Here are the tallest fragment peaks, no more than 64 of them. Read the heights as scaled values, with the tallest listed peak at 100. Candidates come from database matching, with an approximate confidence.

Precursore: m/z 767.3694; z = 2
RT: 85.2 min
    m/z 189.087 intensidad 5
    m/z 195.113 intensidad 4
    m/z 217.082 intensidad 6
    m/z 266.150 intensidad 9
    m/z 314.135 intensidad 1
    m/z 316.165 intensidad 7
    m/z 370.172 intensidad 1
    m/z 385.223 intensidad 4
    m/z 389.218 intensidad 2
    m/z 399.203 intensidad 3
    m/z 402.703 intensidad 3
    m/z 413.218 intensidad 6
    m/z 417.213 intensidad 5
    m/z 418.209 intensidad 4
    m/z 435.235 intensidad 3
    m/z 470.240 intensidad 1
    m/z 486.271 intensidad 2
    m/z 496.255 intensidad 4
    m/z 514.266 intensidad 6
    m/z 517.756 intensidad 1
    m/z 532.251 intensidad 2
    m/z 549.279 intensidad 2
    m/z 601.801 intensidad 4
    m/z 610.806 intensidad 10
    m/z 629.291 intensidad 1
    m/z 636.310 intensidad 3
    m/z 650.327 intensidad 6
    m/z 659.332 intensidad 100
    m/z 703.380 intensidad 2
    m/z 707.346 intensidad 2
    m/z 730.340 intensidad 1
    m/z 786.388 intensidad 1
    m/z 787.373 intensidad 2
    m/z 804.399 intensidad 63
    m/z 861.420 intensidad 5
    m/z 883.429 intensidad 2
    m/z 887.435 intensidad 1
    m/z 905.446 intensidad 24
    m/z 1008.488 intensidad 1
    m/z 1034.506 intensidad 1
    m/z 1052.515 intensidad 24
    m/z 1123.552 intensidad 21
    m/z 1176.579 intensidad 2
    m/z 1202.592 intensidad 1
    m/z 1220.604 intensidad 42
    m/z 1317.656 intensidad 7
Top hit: SEPPAFTPASNPYR [near certain, 99%]
PTMs: none; Elemental formula: C69H100N18O22; Calculated monoisotopic mass: 1532.7260 Da; Error: -1.1 ppm; Explained intensity: 93%; Backbone bonds with an ion: 10 of 13; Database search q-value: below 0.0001; Organism: Chlorobaculum tepidum; Order not fixed by the main ion series: S1-E2, P12-R14
Matched peaks: a2+ 189.087, int. PP 195.113, b2+ 217.082, int. PPA 266.150, b3+ 314.135, int. PAF 316.165, int. PASN 370.172, y7++ 402.703, int. PPAF 413.218, int. PAFT 417.213, y3-NH3+ 418.209, y3+ 435.235, int. PPAFT 514.266, y9-H2O++ 517.756, y4-NH3+ 532.251, y4+ 549.279, y11-H2O++ 601.801, y11++ 610.806, b6+ 629.291, y5+ 636.310, y12-H2O++ 650.327, y12++ 659.332, y6+ 707.346, b7+ 730.340, y7-H2O+ 786.388, y7-NH3+ 787.373, y7+ 804.399, y8-H2O+ 887.435, y8+ 905.446, y9-H2O+ 1034.506, y9+ 1052.515, y10+ 1123.552, y11-H2O+ 1202.592, y11+ 1220.604, y12+ 1317.656

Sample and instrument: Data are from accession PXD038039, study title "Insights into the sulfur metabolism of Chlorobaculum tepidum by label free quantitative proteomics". Material from Chlorobaculum tepidum TLS was analysed. Recorded for this sample: material: whole cell lysate; time: 40 hours post incubation. Cleaved with trypsin. Method used for fragmentation: HCD.